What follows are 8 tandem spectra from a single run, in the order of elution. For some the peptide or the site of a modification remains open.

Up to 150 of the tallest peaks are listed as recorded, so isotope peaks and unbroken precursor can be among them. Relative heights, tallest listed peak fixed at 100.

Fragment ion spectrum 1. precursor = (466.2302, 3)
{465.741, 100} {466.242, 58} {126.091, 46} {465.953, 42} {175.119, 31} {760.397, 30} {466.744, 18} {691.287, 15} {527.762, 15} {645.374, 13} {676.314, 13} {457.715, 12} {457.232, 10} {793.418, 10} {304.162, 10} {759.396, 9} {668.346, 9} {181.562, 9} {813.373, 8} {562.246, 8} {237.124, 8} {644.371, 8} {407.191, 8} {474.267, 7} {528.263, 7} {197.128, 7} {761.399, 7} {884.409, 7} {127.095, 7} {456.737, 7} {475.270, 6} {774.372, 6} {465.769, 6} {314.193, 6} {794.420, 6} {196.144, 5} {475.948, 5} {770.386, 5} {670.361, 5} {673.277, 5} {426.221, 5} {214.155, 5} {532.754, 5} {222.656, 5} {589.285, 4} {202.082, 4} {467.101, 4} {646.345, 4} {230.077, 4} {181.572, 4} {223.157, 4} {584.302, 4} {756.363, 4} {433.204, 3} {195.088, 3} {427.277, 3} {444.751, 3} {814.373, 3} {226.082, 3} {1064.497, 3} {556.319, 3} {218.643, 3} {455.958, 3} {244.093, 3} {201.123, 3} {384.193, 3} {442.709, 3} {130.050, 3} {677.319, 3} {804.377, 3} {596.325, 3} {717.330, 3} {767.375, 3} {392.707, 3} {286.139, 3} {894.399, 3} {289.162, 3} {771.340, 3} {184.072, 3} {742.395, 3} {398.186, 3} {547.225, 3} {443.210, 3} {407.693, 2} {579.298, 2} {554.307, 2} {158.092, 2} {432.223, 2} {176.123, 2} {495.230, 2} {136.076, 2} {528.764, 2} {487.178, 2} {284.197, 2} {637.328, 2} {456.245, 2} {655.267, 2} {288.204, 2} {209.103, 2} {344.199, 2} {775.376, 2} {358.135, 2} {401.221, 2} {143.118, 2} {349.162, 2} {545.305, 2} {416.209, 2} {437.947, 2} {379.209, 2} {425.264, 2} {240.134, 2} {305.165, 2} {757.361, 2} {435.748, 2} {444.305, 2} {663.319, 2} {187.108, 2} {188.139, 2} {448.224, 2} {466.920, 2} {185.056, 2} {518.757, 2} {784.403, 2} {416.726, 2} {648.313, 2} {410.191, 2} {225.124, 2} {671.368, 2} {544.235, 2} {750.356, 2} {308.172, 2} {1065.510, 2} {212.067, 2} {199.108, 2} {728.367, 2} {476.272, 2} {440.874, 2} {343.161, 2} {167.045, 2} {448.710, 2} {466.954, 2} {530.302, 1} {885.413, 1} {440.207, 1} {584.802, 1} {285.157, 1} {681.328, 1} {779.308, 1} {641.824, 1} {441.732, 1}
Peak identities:
* 175.119 = y1
* 289.162 = y2
* 426.221 = y3
* 589.285 = y4
* 676.314 = y5
* 813.373 = y6
* 407.191 = y6 2+
* 884.409 = y7
* 442.709 = y7 2+
* 527.762 = y8 2+
* 641.824 = y10 2+
* 230.077 = b2
* 343.161 = b3
* 584.302 = b5
* 158.092 = y1-NH3
* 398.186 = y6-H2O 2+
* 518.757 = y8-H2O 2+
* 212.067 = b2-H2O
* 202.082 = a2
* 379.209 = internal-K(ac)AH
* 466.242 = internal-K(ac)AHS
* 126.091 = K(ac)-NH3 immonium
* 136.076 = Y immonium
* 143.118 = K(ac) immonium
* 127.095 = K(ac)-NH3 immonium M+1
* 176.123 = y1 M+1
* 407.693 = y6 2+ M+1
* 443.210 = y7 2+ M+1
* 528.263 = y8 2+ M+1
* 528.764 = y8 2+ M+2
* 677.319 = y5 M+1
* 814.373 = y6 M+1
* 885.413 = y7 M+1
Suggested sequence: NDIK(ac)AHSYHNR
Confidence: confident, 99%
Intensity explained: 30%; Bond coverage: 10 of 10
Probably mixed in: QLEEEER, 2+, precursor 466.72. Ions: y2 304.162, y3 433.204, y4 562.246, y5 691.287, y6 804.377

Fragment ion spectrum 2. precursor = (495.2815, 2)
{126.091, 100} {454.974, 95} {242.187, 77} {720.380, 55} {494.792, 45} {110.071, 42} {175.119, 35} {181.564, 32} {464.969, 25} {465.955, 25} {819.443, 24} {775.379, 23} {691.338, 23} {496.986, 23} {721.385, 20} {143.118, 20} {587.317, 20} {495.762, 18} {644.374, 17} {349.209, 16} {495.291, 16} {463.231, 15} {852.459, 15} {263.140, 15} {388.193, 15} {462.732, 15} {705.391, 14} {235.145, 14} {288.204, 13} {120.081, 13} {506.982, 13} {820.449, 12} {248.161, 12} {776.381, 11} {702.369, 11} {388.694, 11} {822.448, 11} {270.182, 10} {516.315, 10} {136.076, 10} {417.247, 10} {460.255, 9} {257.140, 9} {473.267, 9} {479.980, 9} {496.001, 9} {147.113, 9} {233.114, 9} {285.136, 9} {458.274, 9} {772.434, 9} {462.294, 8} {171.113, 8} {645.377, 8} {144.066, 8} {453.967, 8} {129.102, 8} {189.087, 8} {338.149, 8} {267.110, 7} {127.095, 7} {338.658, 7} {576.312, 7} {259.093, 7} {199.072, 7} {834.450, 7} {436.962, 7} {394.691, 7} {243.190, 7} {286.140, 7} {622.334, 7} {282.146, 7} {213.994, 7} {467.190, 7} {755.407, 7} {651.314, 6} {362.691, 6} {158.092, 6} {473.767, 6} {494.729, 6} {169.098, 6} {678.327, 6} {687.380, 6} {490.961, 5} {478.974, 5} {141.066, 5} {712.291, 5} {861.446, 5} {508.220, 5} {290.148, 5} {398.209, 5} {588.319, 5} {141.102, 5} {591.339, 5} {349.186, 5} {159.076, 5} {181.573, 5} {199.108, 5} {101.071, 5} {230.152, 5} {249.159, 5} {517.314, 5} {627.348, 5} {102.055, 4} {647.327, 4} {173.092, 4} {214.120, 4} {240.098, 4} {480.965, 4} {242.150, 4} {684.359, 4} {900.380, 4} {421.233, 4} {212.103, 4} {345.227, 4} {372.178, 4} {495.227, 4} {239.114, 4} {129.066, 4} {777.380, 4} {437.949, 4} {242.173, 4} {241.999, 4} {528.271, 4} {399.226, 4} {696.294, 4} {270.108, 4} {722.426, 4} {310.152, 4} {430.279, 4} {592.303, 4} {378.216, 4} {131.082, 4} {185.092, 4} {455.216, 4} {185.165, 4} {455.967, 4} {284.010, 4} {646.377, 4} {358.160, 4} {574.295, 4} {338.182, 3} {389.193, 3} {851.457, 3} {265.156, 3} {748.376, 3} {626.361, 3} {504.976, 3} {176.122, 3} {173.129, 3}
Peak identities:
* 147.113 = y1
* 248.161 = y2
* 349.209 = y3
* 462.294 = y4
* 591.339 = y5
* 720.380 = y6
* 819.443 = y7
* 270.182 = b2
* 399.226 = b3
* 528.271 = b4
* 129.102 = y1-H2O
* 230.152 = y2-H2O
* 702.369 = y6-H2O
* 143.118 = a1
* 242.187 = a2
* 358.160 = internal-VEE
* 372.178 = internal-EEL
* 102.055 = E immonium
* 126.091 = K(ac)-NH3 immonium
* 127.095 = K(ac)-NH3 immonium M+1
* 243.190 = a2 M+1
* 721.385 = y6 M+1
* 820.449 = y7 M+1
Suggested sequence: K(ac)VEELTTK
Confidence: confident, 99%
Intensity explained: 27%; Bond coverage: 7 of 7
Probably mixed in: DTQQVELR, 2+, precursor 494.76. Ions: y1 175.119, y2 288.204, y3 417.247, y4 516.315, y5 644.374, y6 772.434

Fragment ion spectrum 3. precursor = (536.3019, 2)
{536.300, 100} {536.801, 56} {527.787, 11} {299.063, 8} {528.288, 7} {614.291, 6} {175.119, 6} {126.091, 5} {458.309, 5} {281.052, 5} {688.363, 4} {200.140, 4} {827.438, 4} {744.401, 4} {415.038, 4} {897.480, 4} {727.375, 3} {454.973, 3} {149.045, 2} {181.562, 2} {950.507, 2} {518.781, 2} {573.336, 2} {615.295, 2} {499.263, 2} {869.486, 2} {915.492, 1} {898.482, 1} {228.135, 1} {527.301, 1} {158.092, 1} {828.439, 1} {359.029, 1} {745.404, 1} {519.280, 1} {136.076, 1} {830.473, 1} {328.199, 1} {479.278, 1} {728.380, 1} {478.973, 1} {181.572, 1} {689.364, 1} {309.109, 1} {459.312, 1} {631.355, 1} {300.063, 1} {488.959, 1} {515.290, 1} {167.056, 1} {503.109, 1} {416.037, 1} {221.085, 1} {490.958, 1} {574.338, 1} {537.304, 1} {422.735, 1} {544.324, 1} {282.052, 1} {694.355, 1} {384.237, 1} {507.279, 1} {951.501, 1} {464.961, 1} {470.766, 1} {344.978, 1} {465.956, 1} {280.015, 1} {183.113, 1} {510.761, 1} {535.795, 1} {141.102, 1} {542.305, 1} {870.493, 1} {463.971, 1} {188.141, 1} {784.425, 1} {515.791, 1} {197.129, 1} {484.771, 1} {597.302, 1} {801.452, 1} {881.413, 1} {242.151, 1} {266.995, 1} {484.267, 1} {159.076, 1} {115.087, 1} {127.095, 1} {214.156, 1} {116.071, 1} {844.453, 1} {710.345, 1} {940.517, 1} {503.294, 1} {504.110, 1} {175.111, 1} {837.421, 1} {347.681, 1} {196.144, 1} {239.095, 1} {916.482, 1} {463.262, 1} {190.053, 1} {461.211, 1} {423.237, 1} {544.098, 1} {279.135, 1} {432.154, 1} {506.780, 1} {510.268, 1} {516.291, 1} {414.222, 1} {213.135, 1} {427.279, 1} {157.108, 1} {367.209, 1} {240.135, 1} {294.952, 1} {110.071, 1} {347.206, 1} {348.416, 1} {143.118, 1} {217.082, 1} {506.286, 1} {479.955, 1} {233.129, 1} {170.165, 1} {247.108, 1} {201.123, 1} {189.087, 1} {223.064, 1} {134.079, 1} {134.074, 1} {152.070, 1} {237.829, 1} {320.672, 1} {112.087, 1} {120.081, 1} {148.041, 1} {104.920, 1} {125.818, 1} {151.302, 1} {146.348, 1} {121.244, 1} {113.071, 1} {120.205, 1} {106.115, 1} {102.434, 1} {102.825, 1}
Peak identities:
* 175.119 = y1
* 458.309 = y3
* 573.336 = y4
* 688.363 = y5
* 422.735 = y6 2+
* 479.278 = y7 2+
* 228.135 = b2
* 384.237 = b3
* 499.263 = b4
* 614.291 = b5
* 727.375 = b6
* 897.480 = b7
* 157.108 = y1-H2O
* 158.092 = y1-NH3
* 328.199 = y2-NH3
* 827.438 = y6-NH3
* 414.222 = y6-NH3 2+
* 940.517 = y7-NH3
* 470.766 = y7-NH3 2+
* 367.209 = b3-NH3
* 710.345 = b6-NH3
* 200.140 = a2
* 869.486 = a7
* 527.787 = prec-NH3 2+
* 536.300 = prec 2+
* 112.087 = R-NH3 immonium
* 126.091 = K(ac)-NH3 immonium
* 143.118 = K(ac) immonium
* 127.095 = K(ac)-NH3 immonium M+1
* 423.237 = y6 2+ M+1
* 459.312 = y3 M+1
* 528.288 = prec-NH3 2+ M+1
* 536.801 = prec 2+ M+1
* 537.304 = prec 2+ M+2
* 574.338 = y4 M+1
* 615.295 = b5 M+1
* 689.364 = y5 M+1
* 728.380 = b6 M+1
* 828.439 = y6-NH3 M+1
* 870.493 = a7 M+1
* 898.482 = b7 M+1
Suggested sequence: NIRDDLK(ac)R
Confidence: confident, 99%
Intensity explained: 75%; Bond coverage: 7 of 7

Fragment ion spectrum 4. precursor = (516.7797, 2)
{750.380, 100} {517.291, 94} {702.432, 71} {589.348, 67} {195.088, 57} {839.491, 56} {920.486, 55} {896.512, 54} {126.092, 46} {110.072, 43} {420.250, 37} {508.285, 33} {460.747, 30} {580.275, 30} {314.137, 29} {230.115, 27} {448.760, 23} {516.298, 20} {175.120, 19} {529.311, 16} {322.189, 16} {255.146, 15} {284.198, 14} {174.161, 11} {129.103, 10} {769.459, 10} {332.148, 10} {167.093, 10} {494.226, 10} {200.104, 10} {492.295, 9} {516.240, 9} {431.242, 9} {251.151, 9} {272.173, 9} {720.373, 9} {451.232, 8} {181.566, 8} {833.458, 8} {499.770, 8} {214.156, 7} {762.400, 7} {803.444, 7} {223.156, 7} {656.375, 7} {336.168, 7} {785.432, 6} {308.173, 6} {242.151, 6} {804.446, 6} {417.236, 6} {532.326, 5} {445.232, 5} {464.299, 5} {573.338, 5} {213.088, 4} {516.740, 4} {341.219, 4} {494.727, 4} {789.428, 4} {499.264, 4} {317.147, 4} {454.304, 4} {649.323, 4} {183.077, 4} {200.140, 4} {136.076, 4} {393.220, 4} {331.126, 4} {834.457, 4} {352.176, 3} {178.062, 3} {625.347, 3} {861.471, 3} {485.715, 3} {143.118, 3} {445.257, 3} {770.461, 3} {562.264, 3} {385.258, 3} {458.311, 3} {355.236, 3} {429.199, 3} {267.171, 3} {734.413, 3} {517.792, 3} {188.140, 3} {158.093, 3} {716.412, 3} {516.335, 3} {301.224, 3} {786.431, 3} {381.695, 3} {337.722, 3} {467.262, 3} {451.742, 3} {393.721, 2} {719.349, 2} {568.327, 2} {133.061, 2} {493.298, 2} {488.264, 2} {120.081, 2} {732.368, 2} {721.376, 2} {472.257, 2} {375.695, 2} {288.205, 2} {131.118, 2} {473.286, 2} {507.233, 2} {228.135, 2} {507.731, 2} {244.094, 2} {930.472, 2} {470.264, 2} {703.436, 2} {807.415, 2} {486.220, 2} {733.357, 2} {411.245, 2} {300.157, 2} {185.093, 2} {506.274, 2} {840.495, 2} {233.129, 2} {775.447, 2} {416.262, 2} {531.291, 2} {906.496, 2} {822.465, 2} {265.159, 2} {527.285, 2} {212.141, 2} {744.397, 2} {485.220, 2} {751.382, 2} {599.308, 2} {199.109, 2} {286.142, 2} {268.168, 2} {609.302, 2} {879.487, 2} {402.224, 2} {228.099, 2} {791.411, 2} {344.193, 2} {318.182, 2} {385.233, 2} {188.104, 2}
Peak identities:
* 175.120 = y1
* 288.205 = y2
* 458.311 = y3
* 573.338 = y4
* 720.373 = y5
* 833.458 = y6
* 417.236 = y6 2+
* 200.104 = b2
* 158.093 = y1-NH3
* 656.375 = y5-CH4SO
* 352.176 = y5-NH3 2+
* 769.459 = y6-CH4SO
* 385.233 = y6-CH4SO 2+
* 472.257 = y7-H2O 2+
* 183.077 = b2-NH3
* 126.092 = K(ac)-NH3 immonium
* 143.118 = K(ac) immonium
* 721.376 = y5 M+1
* 770.461 = y6-CH4SO M+1
* 834.457 = y6 M+1
Suggested sequence: AQIM(ox)DK(ac)LR
Confidence: fairly confident, 90%
Intensity explained: 10%; Bond coverage: 6 of 7

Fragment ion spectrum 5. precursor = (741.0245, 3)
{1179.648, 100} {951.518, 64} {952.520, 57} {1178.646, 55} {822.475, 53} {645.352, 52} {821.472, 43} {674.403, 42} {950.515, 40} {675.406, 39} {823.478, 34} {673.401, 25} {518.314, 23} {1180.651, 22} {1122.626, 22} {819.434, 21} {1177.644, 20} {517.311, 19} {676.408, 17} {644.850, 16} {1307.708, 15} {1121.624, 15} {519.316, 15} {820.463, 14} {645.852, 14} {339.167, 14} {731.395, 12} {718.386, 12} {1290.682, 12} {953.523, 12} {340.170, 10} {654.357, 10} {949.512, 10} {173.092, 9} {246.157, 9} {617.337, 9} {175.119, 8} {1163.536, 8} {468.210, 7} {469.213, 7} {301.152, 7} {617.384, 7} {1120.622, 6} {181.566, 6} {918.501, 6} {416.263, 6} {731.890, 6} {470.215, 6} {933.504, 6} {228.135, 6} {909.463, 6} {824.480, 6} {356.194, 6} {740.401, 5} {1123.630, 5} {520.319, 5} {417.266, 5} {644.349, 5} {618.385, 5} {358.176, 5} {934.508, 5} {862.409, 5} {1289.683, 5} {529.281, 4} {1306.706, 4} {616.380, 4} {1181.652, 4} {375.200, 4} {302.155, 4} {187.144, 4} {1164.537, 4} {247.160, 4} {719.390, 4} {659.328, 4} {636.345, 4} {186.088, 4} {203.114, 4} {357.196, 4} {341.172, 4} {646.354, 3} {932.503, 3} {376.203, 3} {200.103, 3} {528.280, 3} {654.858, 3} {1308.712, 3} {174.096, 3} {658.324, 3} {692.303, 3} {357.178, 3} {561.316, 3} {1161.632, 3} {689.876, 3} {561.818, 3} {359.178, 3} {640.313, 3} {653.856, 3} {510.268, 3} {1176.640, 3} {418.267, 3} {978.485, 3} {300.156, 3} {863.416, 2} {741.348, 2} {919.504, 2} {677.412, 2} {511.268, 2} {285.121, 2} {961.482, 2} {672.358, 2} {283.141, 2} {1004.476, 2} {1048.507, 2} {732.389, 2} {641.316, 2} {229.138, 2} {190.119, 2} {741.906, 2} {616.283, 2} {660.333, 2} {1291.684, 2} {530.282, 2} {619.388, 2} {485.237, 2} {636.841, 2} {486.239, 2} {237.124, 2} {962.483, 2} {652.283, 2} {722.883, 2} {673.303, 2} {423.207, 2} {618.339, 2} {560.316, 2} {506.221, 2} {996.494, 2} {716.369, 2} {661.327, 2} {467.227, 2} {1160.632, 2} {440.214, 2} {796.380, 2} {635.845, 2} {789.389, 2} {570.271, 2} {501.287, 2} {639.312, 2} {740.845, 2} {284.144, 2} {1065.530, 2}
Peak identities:
* 175.119 = y1
* 560.316 = y5
* 617.337 = y6
* 718.386 = y7
* 819.434 = y8
* 918.501 = y9
* 1065.530 = y10
* 796.380 = b7
* 909.463 = b8
* 996.494 = b9
* 652.283 = b11 2+
* 1048.507 = y10-NH3
* 561.316 = b5-H2O
* 978.485 = b9-H2O
* 187.144 = a2
* 618.339 = y6 M+1
* 719.390 = y7 M+1
* 919.504 = y9 M+1
Suggested sequence: TLGK(ac)HC(cam)GISC(cam)M(ox)VTTGGTNLR
Confidence: leaning, 65%
Runners-up: (ac)-TLGKHC(cam)GISC(cam)M(ox)VTTGGTNLR, doubtful, 20%
The peaks do not settle the modification site.

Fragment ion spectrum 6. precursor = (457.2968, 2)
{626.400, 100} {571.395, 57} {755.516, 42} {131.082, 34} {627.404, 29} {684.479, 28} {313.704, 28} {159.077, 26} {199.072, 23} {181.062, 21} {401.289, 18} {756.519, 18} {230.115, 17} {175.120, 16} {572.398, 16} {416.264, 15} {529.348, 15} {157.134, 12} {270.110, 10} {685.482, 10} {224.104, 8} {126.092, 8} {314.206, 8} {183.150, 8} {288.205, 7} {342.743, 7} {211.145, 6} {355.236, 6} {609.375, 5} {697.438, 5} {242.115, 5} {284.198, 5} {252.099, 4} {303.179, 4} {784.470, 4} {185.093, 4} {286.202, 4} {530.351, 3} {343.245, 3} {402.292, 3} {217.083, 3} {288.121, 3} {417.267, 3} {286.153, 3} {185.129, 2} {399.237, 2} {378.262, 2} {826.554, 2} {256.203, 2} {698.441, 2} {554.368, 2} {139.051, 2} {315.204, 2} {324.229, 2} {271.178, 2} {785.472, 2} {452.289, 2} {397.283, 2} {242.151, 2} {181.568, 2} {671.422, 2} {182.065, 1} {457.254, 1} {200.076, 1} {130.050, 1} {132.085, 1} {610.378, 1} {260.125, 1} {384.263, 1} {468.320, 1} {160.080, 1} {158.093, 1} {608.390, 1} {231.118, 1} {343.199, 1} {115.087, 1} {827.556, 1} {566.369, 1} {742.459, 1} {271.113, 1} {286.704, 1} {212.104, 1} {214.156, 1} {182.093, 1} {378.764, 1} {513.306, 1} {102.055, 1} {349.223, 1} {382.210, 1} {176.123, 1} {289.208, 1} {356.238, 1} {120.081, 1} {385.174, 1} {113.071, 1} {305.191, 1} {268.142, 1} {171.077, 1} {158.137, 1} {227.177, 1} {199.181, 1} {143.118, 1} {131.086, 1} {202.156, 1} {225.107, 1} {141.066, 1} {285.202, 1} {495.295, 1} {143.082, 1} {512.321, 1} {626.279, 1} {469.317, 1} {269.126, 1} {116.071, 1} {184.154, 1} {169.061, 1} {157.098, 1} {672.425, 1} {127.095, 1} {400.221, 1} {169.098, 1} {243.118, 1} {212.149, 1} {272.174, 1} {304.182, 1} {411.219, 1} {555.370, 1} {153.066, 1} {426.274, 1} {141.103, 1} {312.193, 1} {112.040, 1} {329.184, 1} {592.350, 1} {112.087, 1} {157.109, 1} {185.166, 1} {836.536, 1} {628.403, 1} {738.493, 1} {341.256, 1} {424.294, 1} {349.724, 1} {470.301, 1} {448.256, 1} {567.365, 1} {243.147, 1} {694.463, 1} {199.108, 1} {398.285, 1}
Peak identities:
* 175.120 = y1
* 288.205 = y2
* 401.289 = y3
* 571.395 = y4
* 286.202 = y4 2+
* 684.479 = y5
* 342.743 = y5 2+
* 755.516 = y6
* 378.262 = y6 2+
* 826.554 = y7
* 159.077 = b2
* 230.115 = b3
* 343.199 = b4
* 513.306 = b5
* 157.109 = y1-H2O
* 158.093 = y1-NH3
* 271.178 = y2-NH3
* 384.263 = y3-NH3
* 554.368 = y4-NH3
* 738.493 = y6-NH3
* 141.066 = b2-H2O
* 212.104 = b3-H2O
* 495.295 = b5-H2O
* 131.082 = a2
* 315.204 = a4
* 115.087 = internal-AA-CO
* 143.082 = internal-AA
* 157.134 = internal-AI-CO
* 185.129 = internal-AI
* 199.181 = internal-II-CO
* 227.177 = internal-II
* 256.203 = internal-IK(ac)-CO
* 284.198 = internal-IK(ac)
* 355.236 = internal-AIK(ac)
* 397.283 = internal-IK(ac)I
* 426.274 = internal-AAIK(ac)
* 468.320 = internal-AIK(ac)I
* 112.087 = R-NH3 immonium
* 126.092 = K(ac)-NH3 immonium
* 143.118 = K(ac) immonium
* 127.095 = K(ac)-NH3 immonium M+1
* 132.085 = a2 M+1
* 158.137 = internal-AI-CO M+1
* 160.080 = b2 M+1
* 176.123 = y1 M+1
* 231.118 = b3 M+1
* 285.202 = internal-IK(ac) M+1
* 286.704 = y4 2+ M+1
* 289.208 = y2 M+1
* 343.245 = y5 2+ M+1
* 356.238 = internal-AIK(ac) M+1
* 378.764 = y6 2+ M+1
* 398.285 = internal-IK(ac)I M+1
* 402.292 = y3 M+1
* 555.370 = y4-NH3 M+1
* 572.398 = y4 M+1
* 685.482 = y5 M+1
* 756.519 = y6 M+1
* 827.556 = y7 M+1
Suggested sequence: SAAIK(ac)IIR
Confidence: confident, 99%
Intensity explained: 50%; Bond coverage: 7 of 7

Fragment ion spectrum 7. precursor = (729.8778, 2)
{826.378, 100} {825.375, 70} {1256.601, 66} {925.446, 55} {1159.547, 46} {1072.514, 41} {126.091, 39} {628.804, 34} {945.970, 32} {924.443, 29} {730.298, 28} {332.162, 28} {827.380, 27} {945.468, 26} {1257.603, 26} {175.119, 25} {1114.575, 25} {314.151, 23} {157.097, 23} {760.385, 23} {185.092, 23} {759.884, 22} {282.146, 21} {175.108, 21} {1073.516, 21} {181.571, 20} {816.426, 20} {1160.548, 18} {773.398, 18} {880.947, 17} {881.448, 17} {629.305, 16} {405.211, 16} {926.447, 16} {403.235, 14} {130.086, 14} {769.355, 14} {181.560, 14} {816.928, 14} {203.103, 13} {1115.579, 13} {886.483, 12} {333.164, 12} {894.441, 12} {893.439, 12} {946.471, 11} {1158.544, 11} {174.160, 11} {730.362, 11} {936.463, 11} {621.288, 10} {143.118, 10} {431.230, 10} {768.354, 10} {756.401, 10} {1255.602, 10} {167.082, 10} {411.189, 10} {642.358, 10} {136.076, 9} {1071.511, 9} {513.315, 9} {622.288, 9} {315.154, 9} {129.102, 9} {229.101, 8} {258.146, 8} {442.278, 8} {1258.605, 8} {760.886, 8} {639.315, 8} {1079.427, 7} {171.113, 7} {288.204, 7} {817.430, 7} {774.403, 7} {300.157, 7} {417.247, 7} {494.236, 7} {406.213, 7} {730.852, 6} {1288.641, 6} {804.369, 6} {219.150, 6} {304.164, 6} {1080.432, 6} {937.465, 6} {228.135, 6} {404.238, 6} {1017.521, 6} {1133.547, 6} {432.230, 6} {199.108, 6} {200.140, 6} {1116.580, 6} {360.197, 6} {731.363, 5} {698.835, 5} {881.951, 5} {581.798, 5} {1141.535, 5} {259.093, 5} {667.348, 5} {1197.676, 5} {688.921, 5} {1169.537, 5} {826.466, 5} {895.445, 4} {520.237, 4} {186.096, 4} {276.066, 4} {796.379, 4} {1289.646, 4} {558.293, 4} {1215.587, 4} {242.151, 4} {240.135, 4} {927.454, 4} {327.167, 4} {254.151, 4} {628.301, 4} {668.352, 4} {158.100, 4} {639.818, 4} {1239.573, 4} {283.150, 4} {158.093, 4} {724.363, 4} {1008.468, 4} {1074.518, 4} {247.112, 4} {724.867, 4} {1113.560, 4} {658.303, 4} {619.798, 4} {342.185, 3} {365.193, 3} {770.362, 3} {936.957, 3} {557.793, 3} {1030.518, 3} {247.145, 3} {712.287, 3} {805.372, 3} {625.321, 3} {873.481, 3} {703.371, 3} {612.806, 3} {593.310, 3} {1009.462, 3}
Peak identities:
* 175.119 = y1
* 442.278 = y3
* 513.315 = y4
* 642.358 = y5
* 773.398 = y6
* 886.483 = y7
* 1017.521 = y8
* 1114.575 = y9
* 557.793 = y9 2+
* 1288.641 = y11
* 171.113 = b2
* 258.146 = b3
* 158.093 = y1-NH3
* 240.135 = b3-H2O
* 327.167 = b4-H2O
* 143.118 = a2
* 126.091 = K(ac)-NH3 immonium
* 558.293 = y9 2+ M+1
* 774.403 = y6 M+1
* 1115.579 = y9 M+1
* 1116.580 = y9 M+2
* 1289.646 = y11 M+1
Suggested sequence: GISSPMLMEAPK(ac)R
Confidence: fairly confident, 90%
Intensity explained: 13%; Bond coverage: 10 of 12

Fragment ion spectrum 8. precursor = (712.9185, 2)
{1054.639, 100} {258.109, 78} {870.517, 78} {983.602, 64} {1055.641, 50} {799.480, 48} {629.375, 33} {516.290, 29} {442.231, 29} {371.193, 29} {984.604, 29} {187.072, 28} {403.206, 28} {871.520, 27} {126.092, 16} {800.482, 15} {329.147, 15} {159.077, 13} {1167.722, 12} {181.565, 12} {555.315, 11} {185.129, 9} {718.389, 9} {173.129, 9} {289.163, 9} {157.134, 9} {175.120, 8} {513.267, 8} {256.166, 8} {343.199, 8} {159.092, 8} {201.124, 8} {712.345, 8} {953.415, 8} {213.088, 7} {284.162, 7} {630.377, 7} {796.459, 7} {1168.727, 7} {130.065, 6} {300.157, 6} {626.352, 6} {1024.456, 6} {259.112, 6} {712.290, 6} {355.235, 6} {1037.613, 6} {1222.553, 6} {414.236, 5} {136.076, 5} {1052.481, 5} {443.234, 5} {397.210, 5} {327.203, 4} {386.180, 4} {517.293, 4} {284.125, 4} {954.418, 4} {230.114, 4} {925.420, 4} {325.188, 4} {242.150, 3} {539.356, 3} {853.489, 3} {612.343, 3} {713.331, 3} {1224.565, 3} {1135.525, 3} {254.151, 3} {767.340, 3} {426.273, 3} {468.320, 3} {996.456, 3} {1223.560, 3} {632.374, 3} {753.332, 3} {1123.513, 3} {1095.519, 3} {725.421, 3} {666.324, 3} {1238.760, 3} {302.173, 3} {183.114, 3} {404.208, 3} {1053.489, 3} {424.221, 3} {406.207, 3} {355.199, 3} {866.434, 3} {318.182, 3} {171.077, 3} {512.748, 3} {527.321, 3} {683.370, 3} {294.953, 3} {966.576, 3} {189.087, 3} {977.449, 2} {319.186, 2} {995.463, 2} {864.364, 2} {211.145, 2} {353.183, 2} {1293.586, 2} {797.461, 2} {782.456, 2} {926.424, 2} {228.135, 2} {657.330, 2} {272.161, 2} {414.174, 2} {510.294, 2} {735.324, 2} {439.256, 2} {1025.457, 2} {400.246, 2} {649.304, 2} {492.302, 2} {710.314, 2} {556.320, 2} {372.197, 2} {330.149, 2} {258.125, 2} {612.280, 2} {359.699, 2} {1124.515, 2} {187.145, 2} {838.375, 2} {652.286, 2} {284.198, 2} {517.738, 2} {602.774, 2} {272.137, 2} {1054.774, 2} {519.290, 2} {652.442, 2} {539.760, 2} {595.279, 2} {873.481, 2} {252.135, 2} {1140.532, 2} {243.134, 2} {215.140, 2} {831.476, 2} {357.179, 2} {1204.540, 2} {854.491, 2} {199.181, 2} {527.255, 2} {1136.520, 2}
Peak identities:
* 175.120 = y1
* 289.163 = y2
* 403.206 = y3
* 516.290 = y4
* 629.375 = y5
* 799.480 = y6
* 400.246 = y6 2+
* 870.517 = y7
* 983.602 = y8
* 492.302 = y8 2+
* 1054.639 = y9
* 1167.722 = y10
* 1238.760 = y11
* 187.072 = b2
* 258.109 = b3
* 371.193 = b4
* 442.231 = b5
* 555.315 = b6
* 626.352 = b7
* 796.459 = b8
* 272.137 = y2-NH3
* 386.180 = y3-NH3
* 612.343 = y5-NH3
* 782.456 = y6-NH3
* 853.489 = y7-NH3
* 966.576 = y8-NH3
* 1037.613 = y9-NH3
* 353.183 = b4-H2O
* 424.221 = b5-H2O
* 159.077 = a2
* 230.114 = a3
* 343.199 = a4
* 414.236 = a5
* 527.321 = a6
* 157.134 = internal-AI-CO
* 185.129 = internal-AI
* 228.135 = internal-IN
* 242.150 = internal-AK(ac)
* 256.166 = internal-AAI
* 284.198 = internal-K(ac)L
* 327.203 = internal-AAIA
* 355.235 = internal-LAK(ac)
* 426.273 = internal-ALAK(ac)
* 468.320 = internal-LAK(ac)L
* 126.092 = K(ac)-NH3 immonium
* 259.112 = b3 M+1
* 372.197 = b4 M+1
* 404.208 = y3 M+1
* 443.234 = b5 M+1
* 517.293 = y4 M+1
* 556.320 = b6 M+1
* 630.377 = y5 M+1
* 797.461 = b8 M+1
* 800.482 = y6 M+1
* 854.491 = y7-NH3 M+1
* 871.520 = y7 M+1
* 984.604 = y8 M+1
* 1055.641 = y9 M+1
* 1168.727 = y10 M+1
Suggested sequence: DAAIALAK(ac)LINNR
Confidence: confident, 99%
Intensity explained: 74%; Bond coverage: 11 of 12

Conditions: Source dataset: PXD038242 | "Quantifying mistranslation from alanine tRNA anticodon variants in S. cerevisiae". The sample was prepared from Saccharomyces cerevisiae. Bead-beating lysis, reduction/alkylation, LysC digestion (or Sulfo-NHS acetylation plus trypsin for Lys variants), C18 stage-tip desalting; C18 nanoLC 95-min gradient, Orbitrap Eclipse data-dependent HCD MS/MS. Enzyme: trypsin. Instrument: Orbitrap Eclipse (fragmentation by HCD).